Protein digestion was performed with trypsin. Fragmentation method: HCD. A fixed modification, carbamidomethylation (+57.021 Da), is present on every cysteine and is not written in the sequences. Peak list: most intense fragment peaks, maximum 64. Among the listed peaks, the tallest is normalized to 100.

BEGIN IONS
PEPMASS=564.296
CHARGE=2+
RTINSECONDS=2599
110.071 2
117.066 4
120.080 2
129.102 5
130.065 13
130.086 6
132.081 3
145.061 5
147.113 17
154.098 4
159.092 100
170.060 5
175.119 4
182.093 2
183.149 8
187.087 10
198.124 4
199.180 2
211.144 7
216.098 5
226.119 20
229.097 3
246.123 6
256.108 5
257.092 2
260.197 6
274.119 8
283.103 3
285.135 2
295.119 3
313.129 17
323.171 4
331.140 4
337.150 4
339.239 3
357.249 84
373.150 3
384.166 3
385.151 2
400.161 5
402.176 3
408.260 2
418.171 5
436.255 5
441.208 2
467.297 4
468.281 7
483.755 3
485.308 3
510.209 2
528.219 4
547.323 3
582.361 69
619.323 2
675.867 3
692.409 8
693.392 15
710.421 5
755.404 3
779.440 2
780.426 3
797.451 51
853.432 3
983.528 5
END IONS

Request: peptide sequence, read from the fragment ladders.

The precursor's neutral mass is 1126.577 Da, given m/z 564.296 and charge 2+.

y ladder as read from the C-terminus, with water plus a proton (19.018) as the base:
y1 147.113: +128.095 = K
y2 260.197: +113.084 = L/I
y3 357.249: +97.052 = P
y4 485.308: +128.059 = Q
y5 582.361: +97.053 = P
y6 710.421: +128.060 = Q
y7 797.451: +87.030 = S
y8 983.528: +186.077 = W
The gap from the last y ion to the whole peptide (MH+) is 144.06, which corresponds to possibly G + S (order not shown)

Starting from a proton (1.007), the b series reads from the N-terminus:
b2 145.061: +144.054 = possibly G + S (order not shown)
b3 331.140: +186.079 = W
b4 418.171: +87.031 = S

Partial sequence: {144.054}WSQPQPLK. Mass does not tell L from I, so L stands for either.

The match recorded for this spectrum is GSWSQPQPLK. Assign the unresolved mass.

Gap 144.054 -> GS (144.053)
Calculated mass 1126.577 Da; observed 1126.577 Da.

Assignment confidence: confident
Annotated peaks:
W immonium	159.09
y3	357.25
y5	582.36
y7	797.45
internal QP	226.12
y1	147.11
b3-18	313.13
y6-17	693.39
internal PL-28	183.15
internal SW	274.12
y4-17	468.28
internal PL	211.14
y2	260.20
y1-17	130.09
internal SW-28	246.12
internal PQPL	436.26
b4-18	400.16
y8	983.53
b4	418.17
internal SQ	216.10
y1-18	129.10
internal SW-18	256.11
y6	710.42
b2	145.06
a2	117.07
y4-18	467.30
b3	331.14
b5-18	528.22
internal QP-28	198.12
internal PQP	323.17
y3-18	339.24
y8-17^2	483.76
y4	485.31
internal WSQ-18	384.17
internal WSQ	402.18
y7-17	780.43
internal SQPQ	441.21
y7-18	779.44